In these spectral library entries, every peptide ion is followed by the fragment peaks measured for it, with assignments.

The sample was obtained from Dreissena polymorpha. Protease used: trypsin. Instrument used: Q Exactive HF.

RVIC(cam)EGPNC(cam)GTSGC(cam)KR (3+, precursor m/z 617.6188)
129.102 275
133.043 291 immonium C(cam)
136.075 108
175.119 265 y1
212.102 128 int PN
213.855 131
213.879 202
265.148 74 b4^2+
304.153 123 y5^2+
341.268 93 a3
369.261 490 b3
520.264 267 y4
529.290 252 b4
568.748 75 y10^2+
607.301 545 y5
608.780 78
612.277 88
630.341 215 a5
658.331 331 b5
687.359 89 a6
697.342 90 b6-H2O
708.343 306 y6
715.357 999 b6
747.349 67 y7-H2O
765.365 617 y7
925.398 309 y8
926.449 446 b8
927.424 77
1039.445 246 y9
1040.433 72
1050.418 72
Confidence: secure

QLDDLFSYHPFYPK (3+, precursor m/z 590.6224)
129.066 131
129.102 381 y1-H2O
130.087 117 y1-NH3
136.076 483 immonium Y
147.113 221 y1
175.119 124
196.145 273
197.129 925
201.124 205
214.155 317 a2
217.133 175 int PF-CO
225.123 249 b2-NH3
226.155 256 y2-H2O
231.060 199 int DD
244.166 999 y2
245.128 404 int PF
301.129 125 int YH
340.149 120 b3-NH3
344.144 213 int LDD
364.178 140
388.160 144 int SYH
394.710 114 y6^2+
407.228 274 y3
408.188 184
454.193 257 b4-H2O
455.178 234 b4-NH3
567.279 188 b5-H2O
593.292 138 y9^2+
651.350 834 y5
714.346 139 b6-H2O
770.398 135
783.368 151
788.409 107 y6
795.341 128
801.384 113 b7-H2O
942.422 131
946.431 127
964.436 115 b8-H2O
1038.504 244 y8
1185.570 102 y9
Confidence: secure

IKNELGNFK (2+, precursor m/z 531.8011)
84.081 221 immonium K-NH3
86.097 226 immonium L/I
101.107 16 immonium K
110.072 78
120.081 61 immonium F
129.102 999 y1-H2O
130.086 35 y1-NH3
147.113 76 y1
197.165 17
214.624 22
242.186 46 b2
244.093 49 int NE
271.140 19
276.172 10 y2-H2O
285.156 11 int LGN
294.180 52 y2
356.229 20 b3
357.176 32 int NEL
391.200 19 y3-NH3
408.223 35 y3
448.220 20 y4-NH3
465.245 106 y4
466.743 65 y8-NH3^2+
475.259 151 y8^2+
578.331 97 y5
675.306 10
689.360 18 y6-H2O
707.373 69 y6
803.409 24 y7-H2O
804.391 46 y7-NH3
821.415 330 y7
949.508 37 y8
Confidence: secure

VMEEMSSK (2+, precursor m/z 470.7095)
70.066 97
72.081 995 immonium V
74.061 214
84.045 133 immonium E-H2O
84.081 282 immonium K-NH3
86.097 257
101.071 43
102.055 31 immonium E
104.053 271 immonium M
110.072 128
110.097 60
119.082 238
120.081 106
129.102 317 y1-H2O
130.086 110 y1-NH3
136.076 108
147.113 186 y1
155.118 999
175.118 58
183.113 41
203.121 644 a2
216.133 35 y2-H2O
230.113 233
233.096 48 int ME-CO
234.145 222 y2
259.092 155 int EE
261.089 87 int ME
310.176 128
311.175 37
321.178 237 y3
372.125 37 int MEE-H2O
390.133 121 int MEE
452.217 202 y4
459.156 36
563.243 41
581.260 161 y5
611.292 39
692.284 101
710.291 334
841.342 167 y7
Confidence: secure

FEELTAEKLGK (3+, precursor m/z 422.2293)
102.055 109 immonium E
105.066 105
110.072 141
120.081 999 immonium F
129.102 355 y1-H2O
130.086 112 y1-NH3
131.081 55
147.112 151 y1
159.076 73
159.113 73 y3^2+
173.092 61 int TA
175.119 128
186.123 91 y2-H2O
187.108 54 y2-NH3
191.118 50
197.128 50 int LT-H2O
204.134 468 y2
215.139 152 int LT
231.097 44 int EE-CO
240.134 55
249.123 179 a2
259.092 66 int EE
275.172 115
277.118 57 b2
317.218 51 y3
328.708 75
373.722 46 y7^2+
387.272 72
472.281 66
500.355 172
559.356 84
574.354 63 y5
599.428 65
645.391 109 y6
656.405 73
672.404 58
686.458 73
737.337 49
743.467 77
746.437 145 y7
Confidence: secure

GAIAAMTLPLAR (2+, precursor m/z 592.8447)
86.097 999 immonium L/I
110.072 125
120.081 247
127.087 90
129.102 104
130.065 96
136.075 110
141.102 134
155.082 111
169.097 93
175.119 250 y1
185.128 74 int AI
200.104 69
211.145 79 int LP
213.087 330
242.150 346 b3
255.145 121
271.140 162
272.172 107
284.123 114
285.010 99
313.186 117 b4
355.070 194
360.155 114
439.267 149 y4-NH3
456.293 310 y4
491.257 78
506.275 113
569.377 137 y5
628.316 74
653.340 215
654.344 293
670.425 354 y6
752.407 95
753.411 161
801.464 384 y7
872.503 444 y8
900.482 155
943.539 336 y9
1015.505 249
Confidence: secure